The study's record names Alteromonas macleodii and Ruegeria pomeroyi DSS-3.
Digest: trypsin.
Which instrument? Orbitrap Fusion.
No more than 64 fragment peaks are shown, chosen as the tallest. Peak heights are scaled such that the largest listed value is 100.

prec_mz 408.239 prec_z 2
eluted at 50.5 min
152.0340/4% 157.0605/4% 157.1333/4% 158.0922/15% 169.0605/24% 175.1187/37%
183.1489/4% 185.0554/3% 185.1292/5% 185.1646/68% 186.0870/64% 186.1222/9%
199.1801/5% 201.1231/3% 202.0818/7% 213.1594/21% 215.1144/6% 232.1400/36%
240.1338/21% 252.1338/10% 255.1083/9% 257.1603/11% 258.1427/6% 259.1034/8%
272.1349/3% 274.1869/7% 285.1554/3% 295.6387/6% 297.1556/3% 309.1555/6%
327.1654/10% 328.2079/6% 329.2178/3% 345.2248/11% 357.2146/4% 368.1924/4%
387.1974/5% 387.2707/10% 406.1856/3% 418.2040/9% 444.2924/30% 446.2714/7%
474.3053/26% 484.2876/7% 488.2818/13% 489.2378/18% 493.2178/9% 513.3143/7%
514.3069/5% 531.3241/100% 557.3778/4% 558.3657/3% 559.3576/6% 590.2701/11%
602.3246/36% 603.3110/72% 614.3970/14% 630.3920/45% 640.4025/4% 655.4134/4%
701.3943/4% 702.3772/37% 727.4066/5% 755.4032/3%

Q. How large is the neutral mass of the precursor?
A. It comes to 814.463 Da, via (m/z − 1.00728) × 2.

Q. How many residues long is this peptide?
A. A total of 8 residues.

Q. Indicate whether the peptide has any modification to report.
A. Nope.

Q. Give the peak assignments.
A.
531.3241 → y_5+
186.0870 → b_2+
630.3920 → y_6+
175.1187 → y_1+
474.3053 → y_4+
169.0605 → b_2-NH3+
240.1338 → internal GSL-H2O
158.0922 → a_2+
257.1603 → a_3+
387.2707 → y_3+
513.3143 → y_5-H2O+
274.1869 → y_2+
258.1427 → internal GSL
727.4066 → y_7-NH3+
357.2146 → internal VGSL
285.1554 → b_3+

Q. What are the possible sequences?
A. ANVGSLVR
Confidence: 99%
Other contenders: none
Probably mixed in: LVLAADGR [z=2] - b_2+ 213.1594, y_2+ 232.1400, y_4+ 418.2040, y_5+ 489.2378, y_6+ 602.3246, y_7+ 701.3943